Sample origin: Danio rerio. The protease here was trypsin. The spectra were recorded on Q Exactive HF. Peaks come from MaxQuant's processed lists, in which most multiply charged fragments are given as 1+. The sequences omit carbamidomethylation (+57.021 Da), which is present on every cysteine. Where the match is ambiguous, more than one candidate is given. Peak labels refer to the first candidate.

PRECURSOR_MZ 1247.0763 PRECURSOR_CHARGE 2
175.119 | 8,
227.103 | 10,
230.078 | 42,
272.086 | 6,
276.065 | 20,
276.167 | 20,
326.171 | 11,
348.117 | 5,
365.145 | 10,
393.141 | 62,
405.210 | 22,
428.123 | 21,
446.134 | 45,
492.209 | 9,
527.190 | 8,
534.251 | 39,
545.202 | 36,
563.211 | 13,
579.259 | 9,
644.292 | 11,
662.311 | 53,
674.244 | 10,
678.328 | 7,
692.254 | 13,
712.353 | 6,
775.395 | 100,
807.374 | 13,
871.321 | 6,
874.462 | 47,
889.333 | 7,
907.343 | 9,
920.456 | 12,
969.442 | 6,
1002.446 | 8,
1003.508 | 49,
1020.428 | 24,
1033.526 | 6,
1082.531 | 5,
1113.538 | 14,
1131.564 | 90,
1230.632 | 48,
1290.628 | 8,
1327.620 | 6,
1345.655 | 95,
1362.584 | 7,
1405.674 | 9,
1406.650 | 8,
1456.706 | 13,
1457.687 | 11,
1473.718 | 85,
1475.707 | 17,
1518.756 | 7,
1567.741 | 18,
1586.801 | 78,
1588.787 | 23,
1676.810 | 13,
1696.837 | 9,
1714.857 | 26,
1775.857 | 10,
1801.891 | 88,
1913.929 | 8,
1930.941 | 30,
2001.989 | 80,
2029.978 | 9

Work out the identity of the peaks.
175.119 = y1 | 276.065 = b2 | 276.167 = y2 | 405.210 = y3 | 446.134 = b4-H2O | 534.251 = y4 | 545.202 = b5-H2O | 563.211 = b5 | 644.292 = y5-H2O | 662.311 = y5 | 674.244 = b6-H2O | 692.254 = b6 | 775.395 = y6 | 874.462 = y7 | 889.333 = b8-H2O | 907.343 = b8 | 1003.508 = y8 | 1020.428 = b9 | 1131.564 = y9 | 1230.632 = y10 | 1345.655 = y11 | 1362.584 = b12 | 1456.706 = y12-NH3 | 1473.718 = y12 | 1586.801 = y13 | 1696.837 = y14-H2O | 1714.857 = y14 | 1801.891 = y15 | 1913.929 = y16-NH3 | 1930.941 = y16

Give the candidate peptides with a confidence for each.
DCSTVESQLQDVQEVLQEETR [almost certain, 99%]

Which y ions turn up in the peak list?
y1, y2, y3, y4, y5, y6, y7, y8, y9, y10, y11, y12, y13, y14, y15 and y16.

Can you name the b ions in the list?
b2, b5, b6, b8, b9 and b12.

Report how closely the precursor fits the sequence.
Error +1.8 ppm vs. calculated m/z 1247.0741.